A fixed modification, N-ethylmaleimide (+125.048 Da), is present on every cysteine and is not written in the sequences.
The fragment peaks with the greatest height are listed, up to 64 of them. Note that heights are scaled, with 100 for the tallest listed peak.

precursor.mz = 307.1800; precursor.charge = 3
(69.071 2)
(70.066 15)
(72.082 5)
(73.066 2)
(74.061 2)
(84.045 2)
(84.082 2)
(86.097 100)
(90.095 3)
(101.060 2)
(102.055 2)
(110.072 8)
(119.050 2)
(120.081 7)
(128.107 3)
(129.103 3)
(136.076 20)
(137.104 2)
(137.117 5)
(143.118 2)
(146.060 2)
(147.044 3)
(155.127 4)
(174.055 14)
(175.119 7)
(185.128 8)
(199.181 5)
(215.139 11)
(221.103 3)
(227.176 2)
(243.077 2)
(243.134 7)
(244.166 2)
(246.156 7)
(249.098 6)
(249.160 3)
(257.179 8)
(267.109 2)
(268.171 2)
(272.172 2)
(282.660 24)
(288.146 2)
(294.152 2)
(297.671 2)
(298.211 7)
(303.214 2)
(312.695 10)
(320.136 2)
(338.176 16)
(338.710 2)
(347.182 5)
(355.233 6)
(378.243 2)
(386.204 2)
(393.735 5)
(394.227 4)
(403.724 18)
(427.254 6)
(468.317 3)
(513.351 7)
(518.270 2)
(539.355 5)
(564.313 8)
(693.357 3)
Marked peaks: 185.128 -> y1, 298.211 -> y2, 427.254 -> y3, 564.313 -> y4, 282.660 -> y4^2+, 693.357 -> y5, 347.182 -> y5^2+, 403.724 -> y6^2+, 227.176 -> b2, 338.176 -> y5-18^2+, 199.181 -> a2, 215.139 -> internal-LE-28, 243.134 -> internal-LE, 249.098 -> internal-EH-18, 267.109 -> internal-EH, 84.045 -> imm(E-18), 86.097 -> imm(L/I), 102.055 -> imm(E), 110.072 -> imm(H)
Best hit: LLEHELR[Label:13C(6)15N(4)] - 99%
Modified residues: a heavy SILAC label on R7
Molecular formula: C34[13C]6H68N8[15N]4O12
Calculated monoisotopic mass: 918.5162 Da
Explained intensity: 55%
Species: Drosophila melanogaster

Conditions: Species sampled: Drosophila melanogaster. Experimental condition: strain: S2R+; material: cells; silac mix: Hakai knockdown (heavy) vs lacZ control knockdown (light), forward. The digestion used trypsin. Acquired on Q Exactive Plus with HCD.